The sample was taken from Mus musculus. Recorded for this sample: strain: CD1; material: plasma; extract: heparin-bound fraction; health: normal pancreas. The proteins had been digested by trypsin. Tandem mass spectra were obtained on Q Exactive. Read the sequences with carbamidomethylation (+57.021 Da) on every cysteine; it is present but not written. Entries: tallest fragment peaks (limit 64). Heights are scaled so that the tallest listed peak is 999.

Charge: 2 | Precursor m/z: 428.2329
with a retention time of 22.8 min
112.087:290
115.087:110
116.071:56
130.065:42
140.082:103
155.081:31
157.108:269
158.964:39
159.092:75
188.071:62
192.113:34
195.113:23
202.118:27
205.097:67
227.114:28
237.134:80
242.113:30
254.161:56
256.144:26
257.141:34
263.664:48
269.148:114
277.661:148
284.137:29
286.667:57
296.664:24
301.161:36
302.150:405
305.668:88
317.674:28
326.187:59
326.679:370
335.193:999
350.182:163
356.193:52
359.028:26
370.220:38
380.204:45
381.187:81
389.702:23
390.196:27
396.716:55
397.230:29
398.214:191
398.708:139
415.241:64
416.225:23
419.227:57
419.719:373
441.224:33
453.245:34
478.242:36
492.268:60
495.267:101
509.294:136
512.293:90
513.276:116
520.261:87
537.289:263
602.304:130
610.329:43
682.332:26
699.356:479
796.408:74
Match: RPGSRPW (confidence 98%)
Elemental formula: C38H58N14O9; Monoisotopic mass: 854.4511 Da; Bonds covered: 5 of 6; Termini: one end was not made by the enzyme; Order taken from the database: G3-S4
Ions assigned: 112.087 [immonium R-NH3] | 155.081 [internal PG] | 159.092 [immonium W] | 205.097 [y1] | 237.134 [b2-NH3] | 242.113 [internal PGS] | 254.161 [b2] | 269.148 [b5-NH3²⁺] | 277.661 [b5²⁺] | 284.137 [y2-H2O] | 301.161 [internal GSR] | 302.150 [y2] | 317.674 [b6-NH3²⁺] | 326.187 [b6²⁺] | 350.182 [y6²⁺] | 370.220 [a4] | 380.204 [b4-H2O] | 381.187 [b4-NH3] | 398.214 [b4] | 419.227 [precursor-H2O²⁺] | 419.719 [precursor-NH3²⁺] | 441.224 [y3-NH3] | 495.267 [internal PGSRP] | 537.289 [b5-NH3] | 602.304 [y5] | 682.332 [y6-NH3] | 699.356 [y6]